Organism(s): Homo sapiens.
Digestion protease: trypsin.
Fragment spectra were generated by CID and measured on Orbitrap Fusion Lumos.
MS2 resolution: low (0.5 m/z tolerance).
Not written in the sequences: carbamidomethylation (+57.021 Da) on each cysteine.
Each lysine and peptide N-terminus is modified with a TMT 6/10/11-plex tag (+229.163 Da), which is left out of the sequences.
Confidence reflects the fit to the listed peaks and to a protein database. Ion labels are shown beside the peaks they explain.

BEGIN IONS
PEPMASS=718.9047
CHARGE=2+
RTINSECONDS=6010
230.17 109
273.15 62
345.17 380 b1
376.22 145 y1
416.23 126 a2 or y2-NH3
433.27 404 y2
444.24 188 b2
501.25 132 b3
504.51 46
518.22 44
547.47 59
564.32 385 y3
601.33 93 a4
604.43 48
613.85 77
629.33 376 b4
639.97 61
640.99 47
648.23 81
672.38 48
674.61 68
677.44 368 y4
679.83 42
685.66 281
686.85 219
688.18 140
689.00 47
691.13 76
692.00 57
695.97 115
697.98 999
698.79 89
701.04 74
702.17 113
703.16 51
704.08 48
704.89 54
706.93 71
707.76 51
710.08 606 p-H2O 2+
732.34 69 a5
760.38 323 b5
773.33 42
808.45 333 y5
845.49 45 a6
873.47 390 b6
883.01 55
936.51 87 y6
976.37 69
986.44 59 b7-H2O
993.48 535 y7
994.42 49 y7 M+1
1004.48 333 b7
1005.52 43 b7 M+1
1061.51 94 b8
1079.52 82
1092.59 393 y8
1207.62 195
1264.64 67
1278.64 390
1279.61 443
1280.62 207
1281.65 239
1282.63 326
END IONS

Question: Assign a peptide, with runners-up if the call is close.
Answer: DVGQMLMGK
Confidence: confident, 99%

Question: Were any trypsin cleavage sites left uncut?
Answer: Zero missed sites.

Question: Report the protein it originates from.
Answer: DNA repair protein SWI5 homolog (SWI5, Q1ZZU3), residues 205 to 213.

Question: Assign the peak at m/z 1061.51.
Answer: m/z 1061.51, ion b8, the first 8 residues (DVGQMLMG), charge 1+.

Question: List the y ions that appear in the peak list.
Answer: y1, y2, y3, y4, y5, y6, y7 and y8.